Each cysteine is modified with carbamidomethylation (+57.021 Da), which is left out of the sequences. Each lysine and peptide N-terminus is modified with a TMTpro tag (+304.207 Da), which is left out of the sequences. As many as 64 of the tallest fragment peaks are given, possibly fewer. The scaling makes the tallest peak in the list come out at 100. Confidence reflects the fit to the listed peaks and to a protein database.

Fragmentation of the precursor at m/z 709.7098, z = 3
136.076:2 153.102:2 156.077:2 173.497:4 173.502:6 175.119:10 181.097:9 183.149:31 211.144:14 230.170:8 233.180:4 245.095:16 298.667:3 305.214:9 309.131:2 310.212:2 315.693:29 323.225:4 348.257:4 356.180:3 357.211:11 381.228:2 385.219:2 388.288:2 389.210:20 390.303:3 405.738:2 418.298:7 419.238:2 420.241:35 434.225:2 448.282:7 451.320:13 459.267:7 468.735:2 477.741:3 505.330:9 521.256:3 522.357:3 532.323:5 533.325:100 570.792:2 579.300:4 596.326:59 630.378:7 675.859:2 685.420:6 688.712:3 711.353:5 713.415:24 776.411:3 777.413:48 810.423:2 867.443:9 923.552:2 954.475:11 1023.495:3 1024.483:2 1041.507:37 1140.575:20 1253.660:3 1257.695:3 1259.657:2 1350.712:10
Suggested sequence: DIPM[Oxidation]PLVSSGVDHGNLR
Confidence: high
Lower-ranked matches: n/a
Mods: oxidation on M4
Precursor error: -1.8 ppm
Intensity explained: 75%
Precursor neutral mass: 2126.108 Da
What each peak is: b2 (533.33) | y5 (596.33) | b4 (777.41) | y10 (1041.51) | b1 (420.24) | internal IP-CO (183.15) | b4-CH4SO (713.42) | y11 (1140.58) | internal PM[Oxidation] (245.10) | internal IP (211.14) | y9 (954.48) | y1 (175.12) | y13 (1350.71) | y8 (867.44) | whole tag (305.21) | a2 (505.33) | b3 (630.38) | y4 (459.27) | y6 (711.35) | y5-NH3 (579.30) | y10-H2O (1023.50) | y9 2+ (477.74) | y5 2+ (298.67) | y12 (1253.66) | y10 2+ (521.26) | y6 2+ (356.18) | internal HGN (309.13) | y10-NH3 (1024.48) | internal PLV (310.21) | y3-NH3 (385.22) | b6-CH4SO (923.55) | y11 2+ (570.79) | y8 2+ (434.23) | y13 2+ (675.86) | y7 (810.42) | y9-H2O 2+ (468.74)

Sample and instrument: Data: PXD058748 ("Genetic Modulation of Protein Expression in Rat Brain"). Source species: Rattus norvegicus. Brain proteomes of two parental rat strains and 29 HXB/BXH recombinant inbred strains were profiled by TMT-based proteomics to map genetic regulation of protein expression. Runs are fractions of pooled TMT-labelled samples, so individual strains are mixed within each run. Protease: trypsin. MS2 spectra: HCD, acquired on Orbitrap Fusion.